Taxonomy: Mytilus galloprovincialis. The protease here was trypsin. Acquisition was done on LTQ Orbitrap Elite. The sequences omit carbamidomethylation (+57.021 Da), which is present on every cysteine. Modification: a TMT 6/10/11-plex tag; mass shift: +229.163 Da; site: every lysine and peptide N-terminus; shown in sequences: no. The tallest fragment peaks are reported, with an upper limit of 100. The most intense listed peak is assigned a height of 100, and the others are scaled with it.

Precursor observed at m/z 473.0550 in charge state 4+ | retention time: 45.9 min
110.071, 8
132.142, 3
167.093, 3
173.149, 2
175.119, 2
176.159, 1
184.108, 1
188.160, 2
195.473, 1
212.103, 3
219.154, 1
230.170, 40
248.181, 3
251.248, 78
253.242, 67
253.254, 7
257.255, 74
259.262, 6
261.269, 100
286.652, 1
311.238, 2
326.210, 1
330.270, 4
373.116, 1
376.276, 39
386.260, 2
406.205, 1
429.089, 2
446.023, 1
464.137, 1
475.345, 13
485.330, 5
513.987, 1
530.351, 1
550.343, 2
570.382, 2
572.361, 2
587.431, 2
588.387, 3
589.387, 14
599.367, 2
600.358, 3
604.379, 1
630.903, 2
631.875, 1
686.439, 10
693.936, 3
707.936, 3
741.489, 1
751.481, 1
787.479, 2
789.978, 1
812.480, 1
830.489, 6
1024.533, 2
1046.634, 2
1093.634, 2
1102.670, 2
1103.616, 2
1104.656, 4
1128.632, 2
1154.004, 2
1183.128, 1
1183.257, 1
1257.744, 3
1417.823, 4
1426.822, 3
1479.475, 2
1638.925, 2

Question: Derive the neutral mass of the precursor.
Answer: Neutral mass = 4 × (m/z − 1.00728) = 1888.191 Da.

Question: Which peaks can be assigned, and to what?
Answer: whole tag (230.17); y1+ (376.28); y3+ (589.39); y2+ (475.35); y4+ (686.44); y6+ (830.49); b7++ (707.94); y3-NH3+ (572.36); b1+ (587.43); y6-H2O+ (812.48)

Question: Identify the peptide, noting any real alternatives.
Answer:
1. KKDGSPNVK (confidence 99%)

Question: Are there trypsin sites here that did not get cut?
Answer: The enzyme failed to cut after K1 and K2, giving a count of 2.